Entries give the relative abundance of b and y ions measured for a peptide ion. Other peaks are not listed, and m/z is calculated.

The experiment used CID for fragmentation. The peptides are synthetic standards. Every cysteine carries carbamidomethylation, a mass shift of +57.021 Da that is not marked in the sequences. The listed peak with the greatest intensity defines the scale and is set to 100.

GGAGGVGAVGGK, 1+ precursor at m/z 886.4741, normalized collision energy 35
261.156 4 y3
360.224 33 y4
399.199 15 b6
431.261 20 y5
456.220 3 b7
488.283 100 y6
527.257 18 b8
587.351 14 y7
626.326 41 b9
644.373 29 y8
683.347 20 b10
701.394 73 y9
740.369 26 b11
772.431 30 y10
829.453 6 y11

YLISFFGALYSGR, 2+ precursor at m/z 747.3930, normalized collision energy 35
232.140 7 y2
277.155 25 b2
319.172 19 y3
362.193 1 y7^2
390.239 8 b3
477.271 14 b4
482.236 67 y4
509.261 4 y9^2
552.777 3 y10^2
595.320 29 y5
609.319 24 y11^2
624.339 18 b5
665.861 3 y12^2
666.357 24 y6
723.378 83 y7
771.408 15 b6
828.429 7 b7
870.447 100 y8
899.466 17 b8
1012.550 26 b9
1017.515 34 y9
1104.547 88 y10
1175.614 13 b10
1217.631 39 y11
1262.646 9 b11
1319.667 2 b12

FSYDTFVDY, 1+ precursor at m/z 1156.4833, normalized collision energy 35
396.177 3 y3
513.198 20 b4
543.245 4 y4
614.246 18 b5
644.293 6 y5
759.320 8 y6
761.314 42 b6
860.383 88 b7
922.383 12 y7
975.409 100 b8
1009.415 2 y8

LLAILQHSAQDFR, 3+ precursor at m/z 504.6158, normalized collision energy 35
227.175 10 b2
298.213 4 b3
322.187 5 y2
411.297 3 b4
430.704 2 y7^2
474.287 2 b9^2
494.733 5 y8^2
524.381 1 b5
551.275 12 y9^2
565.273 2 y4
595.830 4 b11^2
607.817 12 y10^2
643.336 100 y11^2
699.878 6 y12^2

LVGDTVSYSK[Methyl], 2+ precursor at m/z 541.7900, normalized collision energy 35
213.160 18 b2
248.160 7 y2
270.181 3 b3
385.208 5 b4
411.224 5 y3
435.714 5 y8^2
485.248 8 y9^2
486.256 6 b5
498.256 12 y4
585.324 4 b6
597.324 5 y5
672.356 3 b7
698.372 7 y6
813.399 4 y7
835.420 4 b8
870.420 100 y8
969.489 4 y9

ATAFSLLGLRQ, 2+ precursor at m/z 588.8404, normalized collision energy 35
303.178 19 y2
391.198 3 b4
416.262 11 y3
467.279 1 y8^2
473.283 43 y4
478.230 2 b5
502.798 3 y9^2
515.806 100 b10^2
553.322 1 y10^2
699.451 4 y6
704.398 23 b7
761.419 8 b8
786.483 8 y7
874.503 16 b9
933.552 4 y8
1004.589 3 y9
1030.604 39 b10

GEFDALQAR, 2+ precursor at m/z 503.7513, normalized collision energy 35
175.119 6 y1
187.071 22 b2
246.156 32 y2
334.140 16 b3
374.215 62 y3
410.719 100 y7^2
449.167 14 b4
475.241 2 y8^2
487.299 57 y4
520.204 32 b5
558.336 33 y5
633.288 40 b6
673.363 50 y6
761.346 25 b7
820.431 65 y7
832.384 12 b8

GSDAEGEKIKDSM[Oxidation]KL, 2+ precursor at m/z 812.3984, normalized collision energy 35
260.197 3 y2
460.167 8 b5
494.264 21 y4
582.818 5 y10^2
609.291 21 y5
646.231 8 b7
647.340 5 y11^2
682.858 38 y12^2
737.386 23 y6
740.372 5 y13^2
746.851 100 b14^2
774.326 3 b8
850.470 10 y7
887.411 23 b9
978.565 13 y8
1015.505 15 b10
1107.608 3 y9
1130.532 36 b11
1164.629 15 y10
1217.564 3 b12
1364.709 5 y12